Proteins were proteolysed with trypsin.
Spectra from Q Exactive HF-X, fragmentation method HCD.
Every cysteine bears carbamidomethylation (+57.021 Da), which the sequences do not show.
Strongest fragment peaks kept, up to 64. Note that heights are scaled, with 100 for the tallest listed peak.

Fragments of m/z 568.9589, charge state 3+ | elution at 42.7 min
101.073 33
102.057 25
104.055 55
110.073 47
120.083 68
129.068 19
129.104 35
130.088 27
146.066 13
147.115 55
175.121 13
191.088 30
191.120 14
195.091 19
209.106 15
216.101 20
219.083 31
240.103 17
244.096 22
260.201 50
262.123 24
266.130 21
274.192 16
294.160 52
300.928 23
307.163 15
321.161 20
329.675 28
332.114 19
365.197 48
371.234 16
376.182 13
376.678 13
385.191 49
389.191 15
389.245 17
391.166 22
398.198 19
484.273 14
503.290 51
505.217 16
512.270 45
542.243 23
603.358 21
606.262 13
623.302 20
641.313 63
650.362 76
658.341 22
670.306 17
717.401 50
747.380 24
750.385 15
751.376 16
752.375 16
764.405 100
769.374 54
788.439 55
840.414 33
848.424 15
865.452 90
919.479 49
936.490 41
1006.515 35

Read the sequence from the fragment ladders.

Taking the precursor at m/z 568.9589 with its charge of 3+, we get a neutral mass of 1703.855 Da.

Beginning at water plus a proton (19.018), read the y ions from the C-terminus:
y1 147.115: +128.097 = K
y2 260.201: +113.086 = L/I
y3 389.245: +129.044 = E
y4 503.290: +114.045 = N
y5 650.362: +147.072 = F
y6 764.405: +114.043 = N
y7 865.452: +101.047 = T
y8 936.490: +71.038 = A
From the end of the y ladder to the whole peptide (MH+): 768.37 = residues left unassigned

With a proton (1.007) as the starting point, the b ladder from the N-terminus reads:
b 294.160: +293.153 = possibly H + R (order not shown)
b 365.197: +71.037 = A
b 512.270: +147.073 = F
b 641.313: +129.043 = E
b 769.374: +128.061 = Q
b 840.414: +71.040 = A

These steps get as far as [gap 293.153]AFEQATNFNELK, leaving the gaps open. L is written for L/I.

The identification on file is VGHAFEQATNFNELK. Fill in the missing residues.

293.153 = VGH (calculated 293.149)
Total: 1703.827 Da calculated, 1703.855 Da from the precursor.

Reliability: 99%
Annotated peaks:
- 147.115: y1+
- 260.201: y2+
- 389.245: y3+
- 503.290: y4+
- 650.362: y5+
- 764.405: y6+
- 865.452: y7+
- 936.490: y8+
- 294.160: b3+
- 365.197: b4+
- 512.270: b5+
- 641.313: b6+
- 321.161: b6++
- 769.374: b7+
- 385.191: b7++
- 840.414: b8+
- 130.088: y1-NH3+
- 371.234: y3-H2O+
- 747.380: y6-NH3+
- 848.424: y7-NH3+
- 623.302: b6-H2O+
- 376.182: b7-H2O++
- 376.678: b7-NH3++
- 129.104: a2+
- 484.273: a5+
- 195.091: internal-GH
- 209.106: internal-HA
- 216.101: internal-TN
- 244.096: internal-NE
- 262.123: internal-NF
- 266.130: internal-GHA
- 391.166: internal-FNE
- 101.073: Imm-Q
- 102.057: Imm-E
- 110.073: Imm-H
- 120.083: Imm-F